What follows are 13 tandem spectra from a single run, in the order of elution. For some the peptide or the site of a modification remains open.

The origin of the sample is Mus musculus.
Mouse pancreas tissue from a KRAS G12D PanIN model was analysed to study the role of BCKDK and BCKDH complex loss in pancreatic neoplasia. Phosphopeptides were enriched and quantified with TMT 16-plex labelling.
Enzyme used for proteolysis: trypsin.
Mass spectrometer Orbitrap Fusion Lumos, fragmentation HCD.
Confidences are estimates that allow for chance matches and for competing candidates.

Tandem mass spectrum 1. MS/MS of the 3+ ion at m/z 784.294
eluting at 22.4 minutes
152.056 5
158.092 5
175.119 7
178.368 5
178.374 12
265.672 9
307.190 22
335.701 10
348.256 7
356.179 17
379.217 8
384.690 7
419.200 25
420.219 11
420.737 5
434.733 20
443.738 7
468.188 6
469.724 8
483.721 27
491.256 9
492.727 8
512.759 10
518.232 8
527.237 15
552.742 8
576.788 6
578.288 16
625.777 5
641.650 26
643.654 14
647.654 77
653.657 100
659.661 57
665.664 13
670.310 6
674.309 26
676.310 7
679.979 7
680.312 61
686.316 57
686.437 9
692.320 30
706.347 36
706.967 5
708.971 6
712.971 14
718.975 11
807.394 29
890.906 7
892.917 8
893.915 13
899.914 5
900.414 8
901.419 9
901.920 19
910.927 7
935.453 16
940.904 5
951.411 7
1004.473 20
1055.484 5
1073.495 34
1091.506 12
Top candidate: [TMTpro]-S[Phospho]RT[Phospho]GS[Phospho]ESS[Phospho]QTGASATSGR (probable, 85%); else [TMTpro]-S[Phospho]RT[Phospho]GSES[Phospho]S[Phospho]QTGASATSGR (unlikely, 10%); else [TMTpro]-S[Phospho]RT[Phospho]GS[Phospho]ES[Phospho]SQTGASATSGR (unlikely, 5%)
Localization is not certain.
Bond coverage: 7 of 17
Taxon: Mus musculus
Order taken from the database: S1-S8, G11-A12, T15-G17
Annotated peaks, assuming the first: 175.12 (y1), 420.22 (y4), 491.26 (y5), 578.29 (y6), 706.35 (y8), 807.39 (y9), 935.45 (y10), 158.09 (y1-NH3), 1004.47 (y11-H3PO4), 1091.51 (y12-H3PO4), 265.67 (b2-H3PO4²⁺), 356.18 (b3-H3PO4²⁺), 384.69 (b4-H3PO4²⁺), 468.19 (b5-H3PO4²⁺)

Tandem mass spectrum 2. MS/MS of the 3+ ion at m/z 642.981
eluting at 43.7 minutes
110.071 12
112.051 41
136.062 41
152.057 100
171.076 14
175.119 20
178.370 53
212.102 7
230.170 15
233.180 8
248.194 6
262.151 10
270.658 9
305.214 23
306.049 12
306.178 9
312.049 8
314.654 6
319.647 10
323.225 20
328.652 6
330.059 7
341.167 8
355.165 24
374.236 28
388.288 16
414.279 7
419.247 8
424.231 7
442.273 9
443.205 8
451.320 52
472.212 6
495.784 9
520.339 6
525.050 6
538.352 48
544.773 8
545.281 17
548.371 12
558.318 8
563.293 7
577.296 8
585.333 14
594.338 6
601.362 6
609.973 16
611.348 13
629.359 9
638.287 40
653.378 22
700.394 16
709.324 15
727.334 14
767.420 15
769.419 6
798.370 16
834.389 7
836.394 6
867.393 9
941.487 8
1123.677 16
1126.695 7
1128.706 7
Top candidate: [TMTpro]-S[Phospho]PSAASTSSNDSK[TMTpro] (confident, 99%)
Bond coverage: 8 of 12
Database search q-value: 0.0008
Taxon: Mus musculus
Peptide ends: one end was not made by the enzyme
Order taken from the database: P2-A4, S6-T7
Annotated peaks: 451.32 (y1), 538.35 (y2), 653.38 (y3), 767.42 (y4), 941.49 (y6), 472.21 (b1), 727.33 (b4), 798.37 (b5), 520.34 (y2-H2O), 558.32 (b3-H3PO4), 638.29 (b3-H2O), 629.36 (b4-H3PO4), 709.32 (b4-H2O), 700.39 (b5-H3PO4), 867.39 (b6-H2O), 305.21 (whole tag)

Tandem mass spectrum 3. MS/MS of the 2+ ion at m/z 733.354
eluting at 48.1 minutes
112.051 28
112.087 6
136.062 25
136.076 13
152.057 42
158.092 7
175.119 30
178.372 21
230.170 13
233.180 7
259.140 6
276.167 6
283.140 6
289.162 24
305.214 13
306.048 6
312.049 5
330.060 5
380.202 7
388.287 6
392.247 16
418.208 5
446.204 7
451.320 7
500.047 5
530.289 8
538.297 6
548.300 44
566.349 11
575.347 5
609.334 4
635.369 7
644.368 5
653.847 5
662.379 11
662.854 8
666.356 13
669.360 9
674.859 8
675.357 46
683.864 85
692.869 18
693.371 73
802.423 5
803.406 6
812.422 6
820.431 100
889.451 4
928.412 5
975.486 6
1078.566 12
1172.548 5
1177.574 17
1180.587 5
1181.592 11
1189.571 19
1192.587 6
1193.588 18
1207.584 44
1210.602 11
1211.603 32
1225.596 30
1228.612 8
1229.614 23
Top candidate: [TMTpro]-SSS[Phospho]PGGAYVTR (probable, 95%); else [TMTpro]-SS[Phospho]SPGGAYVTR (unlikely, 5%)
Localization is not certain.
Bond coverage: 7 of 10
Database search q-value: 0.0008
Taxon: Mus musculus
Peptide ends: one end was not made by the enzyme
Order taken from the database: S2-S3, P4-G5, Y8-V9
Annotated peaks, assuming the first: 175.12 (y1), 276.17 (y2), 538.30 (y4), 609.33 (y5), 666.36 (y6), 820.43 (y8), 392.25 (b1), 928.41 (b7), 158.09 (y1-NH3), 259.14 (y2-NH3), 802.42 (y8-H2O), 803.41 (y8-NH3), 889.45 (y9-H3PO4), 548.30 (b3-H3PO4), 283.14 (int(PGGA)), 446.20 (int(PGGAY)), 112.09 (imm R-NH3), 136.08 (imm Y), 305.21 (whole tag)

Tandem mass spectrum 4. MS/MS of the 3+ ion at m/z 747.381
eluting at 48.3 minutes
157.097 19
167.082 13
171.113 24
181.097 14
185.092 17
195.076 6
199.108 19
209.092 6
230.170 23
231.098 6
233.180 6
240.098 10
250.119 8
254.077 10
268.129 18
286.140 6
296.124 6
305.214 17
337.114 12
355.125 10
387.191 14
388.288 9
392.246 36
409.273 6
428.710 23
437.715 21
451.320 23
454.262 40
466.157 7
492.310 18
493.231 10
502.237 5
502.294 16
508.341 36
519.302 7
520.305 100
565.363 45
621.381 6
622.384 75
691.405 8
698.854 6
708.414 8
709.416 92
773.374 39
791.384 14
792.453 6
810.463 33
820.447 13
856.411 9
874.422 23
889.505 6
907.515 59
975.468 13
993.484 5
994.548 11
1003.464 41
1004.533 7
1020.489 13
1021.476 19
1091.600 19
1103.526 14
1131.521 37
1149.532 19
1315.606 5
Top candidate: [TMTpro]-SQS[Dehydrated]SDTEQPSPTSGGGK[TMTpro] (possible, 45%); else [TMTpro]-SQSS[Dehydrated]DTEQPSPTSGGGK[TMTpro] (possible, 40%)
Localization is not certain.
Taxon: Mus musculus
Annotated peaks, assuming the first: 451.32 (y1), 508.34 (y2), 565.36 (y3), 622.38 (y4), 709.42 (y5), 810.46 (y6), 907.52 (y7), 454.26 (y7²⁺), 994.55 (y8), 1091.60 (y9), 392.25 (b1), 520.31 (b2), 791.38 (b5), 1021.48 (b7), 1149.53 (b8), 691.41 (y5-H2O), 792.45 (y6-H2O), 889.51 (y7-H2O), 502.29 (b2-H2O), 773.37 (b5-H2O), 874.42 (b6-H2O), 1003.46 (b7-H2O), 1131.52 (b8-H2O), 1315.61 (b10-H2O), 492.31 (a2), 993.48 (a7), 157.10 (int(PS-CO)), 167.08 (int(PS-H2O)), 171.11 (int(PT-CO)), 181.10 (int(PT-H2O)), 185.09 (int(PS)), 199.11 (int(PT)), 231.10 (int(TE)), 268.13 (int(SPT-H2O)), 286.14 (int(SPT)), 305.21 (whole tag)

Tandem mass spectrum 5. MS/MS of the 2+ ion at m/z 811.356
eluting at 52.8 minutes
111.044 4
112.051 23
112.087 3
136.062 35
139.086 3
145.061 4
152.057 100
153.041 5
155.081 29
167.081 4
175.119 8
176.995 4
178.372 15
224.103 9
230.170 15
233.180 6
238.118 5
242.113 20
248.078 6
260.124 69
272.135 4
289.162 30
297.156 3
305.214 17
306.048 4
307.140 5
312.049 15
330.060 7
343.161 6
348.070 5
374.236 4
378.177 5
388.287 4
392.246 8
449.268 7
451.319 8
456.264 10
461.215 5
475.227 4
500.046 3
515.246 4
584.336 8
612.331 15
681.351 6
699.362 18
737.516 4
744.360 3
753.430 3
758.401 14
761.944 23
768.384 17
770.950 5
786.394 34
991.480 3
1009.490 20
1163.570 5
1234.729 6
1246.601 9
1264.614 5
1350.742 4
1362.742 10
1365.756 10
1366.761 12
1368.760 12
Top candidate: [TMTpro]-SGYSSPGS[Phospho]PGTPGS (confident, 98%)
Bond coverage: 7 of 13
Taxon: Mus musculus
Peptide ends: one end was not made by the enzyme
Order taken from the database: P6-S8, P9-T11, P12-S14
Annotated peaks: 260.12 (y3), 515.25 (y6), 392.25 (b1), 449.27 (b2), 612.33 (b3), 699.36 (b4), 786.39 (b5), 145.06 (y2-H2O), 242.11 (y3-H2O), 343.16 (y4-H2O), 681.35 (b4-H2O), 768.38 (b5-H2O), 1009.49 (b8-H3PO4), 1163.57 (b10-H3PO4), 1264.61 (b11-H3PO4), 584.34 (a3), 758.40 (a5), 305.21 (whole tag)

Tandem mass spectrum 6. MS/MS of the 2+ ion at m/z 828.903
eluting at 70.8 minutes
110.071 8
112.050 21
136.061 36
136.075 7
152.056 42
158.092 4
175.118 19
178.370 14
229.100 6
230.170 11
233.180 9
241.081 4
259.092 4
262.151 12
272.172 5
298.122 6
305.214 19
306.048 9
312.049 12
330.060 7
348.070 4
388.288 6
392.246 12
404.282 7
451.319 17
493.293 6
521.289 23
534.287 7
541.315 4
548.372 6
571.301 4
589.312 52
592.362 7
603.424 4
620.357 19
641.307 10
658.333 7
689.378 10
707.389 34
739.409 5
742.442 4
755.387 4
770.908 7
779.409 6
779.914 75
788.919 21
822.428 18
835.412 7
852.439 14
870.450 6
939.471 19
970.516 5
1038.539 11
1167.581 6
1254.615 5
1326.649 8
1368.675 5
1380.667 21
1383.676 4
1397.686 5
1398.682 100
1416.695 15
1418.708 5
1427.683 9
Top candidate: [TMTpro]-SEVSPPS[Phospho]PMVSR (confident, 99%)
Bond coverage: 7 of 11
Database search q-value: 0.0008
Peptide ends: one end was not made by the enzyme
Order taken from the database: P5-S7, P8-V10
Annotated peaks: 175.12 (y1), 262.15 (y2), 589.31 (y5), 392.25 (b1), 521.29 (b2), 620.36 (b3), 707.39 (b4), 158.09 (y1-NH3), 571.30 (y5-H2O), 658.33 (y6-H3PO4), 755.39 (y7-H3PO4), 852.44 (y8-H3PO4), 939.47 (y9-H3PO4), 1038.54 (y10-H3PO4), 1167.58 (y11-H3PO4), 689.38 (b4-H2O), 970.52 (b7-H3PO4), 493.29 (a2), 592.36 (a3), 779.91 (precursor-H3PO4²⁺), 305.21 (whole tag)

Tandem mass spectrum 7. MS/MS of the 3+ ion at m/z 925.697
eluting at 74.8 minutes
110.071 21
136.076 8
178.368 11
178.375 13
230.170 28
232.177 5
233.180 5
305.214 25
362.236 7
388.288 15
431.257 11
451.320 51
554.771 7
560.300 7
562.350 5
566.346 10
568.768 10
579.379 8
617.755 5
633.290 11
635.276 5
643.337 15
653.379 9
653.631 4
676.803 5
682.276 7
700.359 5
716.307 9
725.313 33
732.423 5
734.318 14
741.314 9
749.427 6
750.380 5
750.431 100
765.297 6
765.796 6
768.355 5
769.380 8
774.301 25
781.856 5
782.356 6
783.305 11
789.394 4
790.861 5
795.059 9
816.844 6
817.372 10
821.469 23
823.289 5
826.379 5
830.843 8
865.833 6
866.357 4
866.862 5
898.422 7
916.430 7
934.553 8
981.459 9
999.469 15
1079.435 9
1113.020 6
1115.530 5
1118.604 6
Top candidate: [TMTpro]-GS[Phospho]ET[Phospho]GS[Phospho]ETHES[Phospho]DLAPSDK[TMTpro] (unlikely, 35%); else [TMTpro]-GS[Phospho]ET[Phospho]GSET[Phospho]HES[Phospho]DLAPSDK[TMTpro] (unlikely, 35%); else [TMTpro]-GS[Phospho]ETGS[Phospho]ET[Phospho]HES[Phospho]DLAPSDK[TMTpro] (unlikely, 20%); else [TMTpro]-GS[Phospho]ET[Phospho]GS[Phospho]ET[Phospho]HESDLAPSDK[TMTpro] (unlikely, 5%)
Localization is not certain.
Taxon: Mus musculus
Annotated peaks, assuming the first: 451.32 (y1), 566.35 (y2), 653.38 (y3), 750.43 (y4), 821.47 (y5), 934.55 (y6), 362.24 (b1), 732.42 (y4-H2O), 1118.60 (y8-H3PO4), 431.26 (b2-H3PO4), 560.30 (b3-H3PO4), 741.31 (b4-H3PO4), 110.07 (imm H), 305.21 (whole tag)

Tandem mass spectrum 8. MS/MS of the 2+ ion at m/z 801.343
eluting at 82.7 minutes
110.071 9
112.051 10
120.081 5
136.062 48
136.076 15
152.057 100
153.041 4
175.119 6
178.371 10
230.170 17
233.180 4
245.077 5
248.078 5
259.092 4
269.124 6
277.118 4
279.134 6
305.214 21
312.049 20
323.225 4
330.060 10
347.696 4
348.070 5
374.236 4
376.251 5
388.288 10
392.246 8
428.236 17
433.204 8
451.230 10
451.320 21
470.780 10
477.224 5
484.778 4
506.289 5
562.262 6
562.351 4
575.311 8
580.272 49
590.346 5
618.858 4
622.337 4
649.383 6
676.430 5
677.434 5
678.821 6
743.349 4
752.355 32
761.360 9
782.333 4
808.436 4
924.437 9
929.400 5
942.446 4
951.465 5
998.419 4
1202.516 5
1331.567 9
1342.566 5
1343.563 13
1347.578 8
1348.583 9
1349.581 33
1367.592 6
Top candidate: [TMTpro]-SNS[Phospho]FSDEREF (confident, 99%)
Bond coverage: 6 of 9
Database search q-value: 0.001
Taxon: Mus musculus
Peptide ends: one end was not made by the enzyme
Order taken from the database: S5-D6, R8-F10
Annotated peaks: 451.23 (y3), 580.27 (y4), 782.33 (y6), 929.40 (y7), 392.25 (b1), 506.29 (b2), 277.12 (y2-H2O), 562.26 (y4-H2O), 998.42 (y8-H3PO4), 575.31 (b3-H3PO4), 924.44 (b6-H3PO4), 752.36 (precursor-H3PO4²⁺), 120.08 (imm F), 305.21 (whole tag)

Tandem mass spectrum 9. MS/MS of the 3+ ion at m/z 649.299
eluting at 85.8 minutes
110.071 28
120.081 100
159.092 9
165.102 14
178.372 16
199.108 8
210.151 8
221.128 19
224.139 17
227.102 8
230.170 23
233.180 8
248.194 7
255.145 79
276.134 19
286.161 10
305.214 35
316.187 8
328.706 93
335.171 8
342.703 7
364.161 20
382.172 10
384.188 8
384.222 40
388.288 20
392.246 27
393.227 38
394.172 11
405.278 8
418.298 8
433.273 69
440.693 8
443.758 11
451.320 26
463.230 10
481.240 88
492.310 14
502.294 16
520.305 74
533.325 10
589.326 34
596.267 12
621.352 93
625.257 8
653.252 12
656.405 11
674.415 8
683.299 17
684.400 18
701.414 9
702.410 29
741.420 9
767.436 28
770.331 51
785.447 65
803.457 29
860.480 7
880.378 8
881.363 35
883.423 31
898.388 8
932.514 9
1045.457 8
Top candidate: [TMTpro]-QSS[Phospho]LTFQSSDPEHV (probable, 95%)
Bond coverage: 10 of 13
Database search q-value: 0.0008
Taxon: Mus musculus
Peptide ends: one end was not made by the enzyme
Order taken from the database: S3-T5, H13-V14
Annotated peaks: 255.15 (y2), 384.19 (y3), 481.24 (y4), 596.27 (y5), 683.30 (y6), 770.33 (y7), 898.39 (y8), 1045.46 (y9), 433.27 (b1), 520.31 (b2), 463.23 (y4-H2O), 880.38 (y8-H2O), 881.36 (y8-NH3), 440.69 (y8-H2O²⁺), 502.29 (b2-H2O), 589.33 (b3-H3PO4), 702.41 (b4-H3PO4), 803.46 (b5-H3PO4), 883.42 (b5-H2O), 405.28 (a1), 492.31 (a2), 199.11 (int(PE-CO)), 227.10 (int(PE)), 276.13 (int(FQ)), 364.16 (int(PEH)), 110.07 (imm H), 120.08 (imm F), 305.21 (whole tag)

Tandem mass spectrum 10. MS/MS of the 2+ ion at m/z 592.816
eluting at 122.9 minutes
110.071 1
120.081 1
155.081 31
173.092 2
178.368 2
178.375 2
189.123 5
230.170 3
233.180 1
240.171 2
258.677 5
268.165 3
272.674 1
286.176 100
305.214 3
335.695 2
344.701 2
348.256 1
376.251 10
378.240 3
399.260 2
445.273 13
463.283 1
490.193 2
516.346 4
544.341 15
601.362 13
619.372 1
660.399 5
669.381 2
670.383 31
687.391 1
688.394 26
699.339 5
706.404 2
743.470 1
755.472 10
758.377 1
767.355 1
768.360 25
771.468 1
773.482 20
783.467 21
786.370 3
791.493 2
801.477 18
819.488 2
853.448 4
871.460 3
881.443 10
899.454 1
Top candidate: [TMTpro]-AS[Phospho]VGSLPGL (confident, 99%)
Bond coverage: 5 of 8
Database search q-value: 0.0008
Taxon: Mus musculus
Peptide ends: one end was not made by the enzyme
Order taken from the database: S2-G4, G8-L9
Annotated peaks: 189.12 (y2), 286.18 (y3), 399.26 (y4), 376.25 (b1), 699.34 (b4), 786.37 (b5), 899.45 (b6), 268.17 (y3-H2O), 445.27 (b2-H3PO4), 544.34 (b3-H3PO4), 601.36 (b4-H3PO4), 688.39 (b5-H3PO4), 768.36 (b5-H2O), 801.48 (b6-H3PO4), 881.44 (b6-H2O), 348.26 (a1), 758.38 (a5), 871.46 (a6), 155.08 (int(PG)), 305.21 (whole tag)

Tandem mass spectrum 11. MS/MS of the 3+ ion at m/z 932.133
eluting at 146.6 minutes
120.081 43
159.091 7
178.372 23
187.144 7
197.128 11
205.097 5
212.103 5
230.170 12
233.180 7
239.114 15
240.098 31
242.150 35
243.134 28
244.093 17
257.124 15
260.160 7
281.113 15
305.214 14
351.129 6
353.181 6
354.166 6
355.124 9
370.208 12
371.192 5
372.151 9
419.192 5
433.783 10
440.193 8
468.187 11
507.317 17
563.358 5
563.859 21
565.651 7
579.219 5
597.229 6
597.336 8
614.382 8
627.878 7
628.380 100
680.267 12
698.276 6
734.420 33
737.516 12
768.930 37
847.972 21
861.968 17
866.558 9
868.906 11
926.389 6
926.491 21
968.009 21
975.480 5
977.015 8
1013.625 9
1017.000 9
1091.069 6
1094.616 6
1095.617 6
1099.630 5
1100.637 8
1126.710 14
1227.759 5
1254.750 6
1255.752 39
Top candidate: [TMTpro]-K[TMTpro]EFLEPDS[Phospho]WETLDQQQL (confident, 99%)
Bond coverage: 8 of 16
Taxon: Mus musculus
Peptide ends: one end was not made by the enzyme
Order taken from the database: P6-D7, S8-E10, T11-Q15, Q16-L17
Annotated peaks: 260.16 (y2), 737.52 (b1), 866.56 (b2), 433.78 (b2²⁺), 1013.63 (b3), 507.32 (b3²⁺), 1126.71 (b4), 563.86 (b4²⁺), 1255.75 (b5), 628.38 (b5²⁺), 734.42 (b7²⁺), 975.48 (b10²⁺), 242.15 (y2-H2O), 243.13 (y2-NH3), 370.21 (y3-H2O), 371.19 (y3-NH3), 768.93 (b8-H3PO4²⁺), 861.97 (b9-H3PO4²⁺), 926.49 (b10-H3PO4²⁺), 977.02 (b11-H3PO4²⁺), 1017.00 (b11-H2O²⁺), 1091.07 (b13-H3PO4²⁺), 1227.76 (a5), 244.09 (int(DQ)), 257.12 (int(QQ)), 372.15 (int(DQQ)), 120.08 (imm F), 159.09 (imm W), 305.21 (whole tag)

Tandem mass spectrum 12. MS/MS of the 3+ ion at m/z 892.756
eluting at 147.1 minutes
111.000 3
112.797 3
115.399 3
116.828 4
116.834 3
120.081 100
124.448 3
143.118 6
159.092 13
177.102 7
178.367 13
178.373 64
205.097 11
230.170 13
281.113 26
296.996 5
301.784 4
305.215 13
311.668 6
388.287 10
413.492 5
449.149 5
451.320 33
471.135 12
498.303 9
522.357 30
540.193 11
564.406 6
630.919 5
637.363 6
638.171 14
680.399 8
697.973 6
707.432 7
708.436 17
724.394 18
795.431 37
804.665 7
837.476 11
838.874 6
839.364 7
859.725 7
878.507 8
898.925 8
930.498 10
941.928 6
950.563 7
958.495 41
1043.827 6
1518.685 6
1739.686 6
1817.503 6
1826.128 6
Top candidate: [TMTpro]-ANFSAYPS[Phospho]EEDMIEWAK[TMTpro] (confident, 99%)
Bond coverage: 9 of 16
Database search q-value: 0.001
Taxon: Mus musculus
Peptide ends: one end was not made by the enzyme
Order taken from the database: A1-F3, P7-M12
Annotated peaks: 451.32 (y1), 522.36 (y2), 708.44 (y3), 837.48 (y4), 950.56 (y5), 637.36 (b3), 724.39 (b4), 795.43 (b5), 958.50 (b6), 930.50 (a6), 638.17 (int(PS[Phospho]EED)), 120.08 (imm F), 159.09 (imm W), 305.22 (whole tag)

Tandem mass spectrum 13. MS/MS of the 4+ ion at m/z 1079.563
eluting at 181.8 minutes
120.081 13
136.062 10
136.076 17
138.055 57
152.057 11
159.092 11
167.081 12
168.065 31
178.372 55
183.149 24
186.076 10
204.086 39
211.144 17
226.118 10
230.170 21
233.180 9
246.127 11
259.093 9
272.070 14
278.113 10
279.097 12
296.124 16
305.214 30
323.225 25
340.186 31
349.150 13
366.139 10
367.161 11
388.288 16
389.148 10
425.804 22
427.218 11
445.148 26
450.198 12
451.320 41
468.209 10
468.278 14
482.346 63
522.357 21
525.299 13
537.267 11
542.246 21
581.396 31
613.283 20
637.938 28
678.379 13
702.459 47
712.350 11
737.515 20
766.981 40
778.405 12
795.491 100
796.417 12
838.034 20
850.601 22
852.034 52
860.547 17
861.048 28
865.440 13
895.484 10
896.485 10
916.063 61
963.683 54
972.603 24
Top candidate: [TMTpro]-K[TMTpro]IIPTLEEGLQLPS[Phospho]PTATSQLPLESDAVEC[Carbamidomethyl]LNY (possible, 50%); else [TMTpro]-K[TMTpro]IIPTLEEGLQLPSPTATSQLPLES[Phospho]DAVEC[Carbamidomethyl]LNY (unlikely, 10%); else [TMTpro]-K[TMTpro]IIPTLEEGLQLPSPTATS[Phospho]QLPLESDAVEC[Carbamidomethyl]LNY (unlikely, 10%); else [TMTpro]-K[TMTpro]IIPTLEEGLQLPSPTATSQLPLESDAVEC[Carbamidomethyl]LNY[Phospho] (unlikely, 5%)
Localization is not certain.
Annotated peaks, assuming the first: 296.12 (y2), 737.52 (b1), 850.60 (b2), 425.80 (b2²⁺), 963.68 (b3), 482.35 (b3²⁺), 581.40 (b5²⁺), 637.94 (b6²⁺), 702.46 (b7²⁺), 766.98 (b8²⁺), 795.49 (b9²⁺), 852.03 (b10²⁺), 916.06 (b11²⁺), 972.60 (b12²⁺), 278.11 (y2-H2O), 279.10 (y2-NH3), 522.36 (b4-NH3²⁺), 183.15 (int(IP-CO)), 211.14 (int(IP)), 259.09 (int(EE)), 340.19 (int(PLE)), 389.15 (int(VEC[Carbamidomethyl])), 427.22 (int(PLES)), 542.25 (int(PLESD)), 613.28 (int(PLESDA)), 136.08 (imm Y), 305.21 (whole tag)